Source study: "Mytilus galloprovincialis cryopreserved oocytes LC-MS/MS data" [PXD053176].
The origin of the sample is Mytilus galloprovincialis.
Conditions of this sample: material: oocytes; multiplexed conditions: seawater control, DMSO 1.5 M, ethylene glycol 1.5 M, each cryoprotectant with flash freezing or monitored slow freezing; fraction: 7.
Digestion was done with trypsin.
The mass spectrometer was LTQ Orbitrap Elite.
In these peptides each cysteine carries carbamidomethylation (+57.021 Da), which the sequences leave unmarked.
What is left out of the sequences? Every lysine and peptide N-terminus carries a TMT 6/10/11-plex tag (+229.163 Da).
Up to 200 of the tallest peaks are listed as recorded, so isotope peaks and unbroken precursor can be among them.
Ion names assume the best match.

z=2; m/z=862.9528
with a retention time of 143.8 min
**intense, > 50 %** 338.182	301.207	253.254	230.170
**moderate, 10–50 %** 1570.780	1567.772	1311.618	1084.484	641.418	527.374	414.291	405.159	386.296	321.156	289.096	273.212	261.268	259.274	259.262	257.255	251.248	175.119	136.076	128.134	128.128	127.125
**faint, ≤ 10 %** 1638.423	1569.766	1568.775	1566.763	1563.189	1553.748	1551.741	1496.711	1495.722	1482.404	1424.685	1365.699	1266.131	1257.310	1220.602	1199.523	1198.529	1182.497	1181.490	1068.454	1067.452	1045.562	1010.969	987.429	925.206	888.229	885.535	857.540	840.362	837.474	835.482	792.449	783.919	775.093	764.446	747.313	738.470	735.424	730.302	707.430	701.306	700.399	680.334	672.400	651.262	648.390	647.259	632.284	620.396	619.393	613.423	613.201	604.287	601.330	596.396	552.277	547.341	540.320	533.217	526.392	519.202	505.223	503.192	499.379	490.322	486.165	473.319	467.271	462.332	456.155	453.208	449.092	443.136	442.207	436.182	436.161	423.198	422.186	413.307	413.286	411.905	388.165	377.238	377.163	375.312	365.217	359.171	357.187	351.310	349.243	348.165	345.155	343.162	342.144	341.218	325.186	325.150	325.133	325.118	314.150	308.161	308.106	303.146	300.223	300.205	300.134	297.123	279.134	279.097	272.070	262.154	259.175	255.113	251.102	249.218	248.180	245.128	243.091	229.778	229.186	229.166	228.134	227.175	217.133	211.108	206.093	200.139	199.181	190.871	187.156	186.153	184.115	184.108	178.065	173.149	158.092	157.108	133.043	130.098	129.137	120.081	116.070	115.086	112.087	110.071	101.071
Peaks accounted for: 338.182 (y2), 301.207 (b1), 230.170 (tag ion), 641.418 (b4), 414.291 (b2), 175.119 (y1), 273.212 (a1), 128.134 (tag reporter), 128.128 (tag reporter), 527.374 (b3), 386.296 (a2), 1084.484 (y8), 127.125 (tag reporter), 136.076 (imm Y), 1311.618 (y10), 321.156 (y2-NH3), 289.096 (int(CQ)), 405.159 (int(PFC)), 533.217 (int(PFCQ)), 217.133 (int(PF-CO)), 245.128 (int(PF)), 747.313 (int(PFCQVD)), 1198.529 (y9), 158.092 (y1-NH3), 1424.685 (y11), 251.102 (int(DY-CO)), 885.535 (b6), 499.379 (a3), 129.137 (tag reporter), 613.423 (a4), 987.429 (y7), 503.192 (int(CQVD)), 388.165 (int(CQV)), 632.284 (int(PFCQV)), 228.134 (int(LN)), 1199.523 (y9 isotope), 133.043 (imm C(cam)), 840.362 (y6), 453.208 (y3), 120.081 (imm F), 680.334 (y5), 1067.452 (y8-NH3), 101.071 (imm Q), 359.171 (int(NPF)), 308.106 (int(FC)), 436.182 (y3-NH3), 341.218 (int(ILN)), 199.181 (int(IL-CO)), 519.202 (int(NPFC)), 738.470 (b5), 1045.562 (b7), 157.108 (y1-H2O), 200.139 (int(LN-CO)), 112.087 (imm R-NH3), 343.162 (int(QVD)), 857.540 (a6), 279.097 (int(DY)), 552.277 (y4), 227.175 (int(IL)), 325.186 (int(LNP)), 436.161 (int(FCQ)), 1068.454 (y8-NH3 isotope)
Call: AILNPFCQVDYR
Est. probability: 0.99
Calculated monoisotopic mass: 1723.8919 Da
Precursor mass error: -0.5 ppm
Share of listed intensity explained: 61%
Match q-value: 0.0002
Source protein: Protein transport protein SEC23 (MGAL_10B000911, A0A8B6BZ28)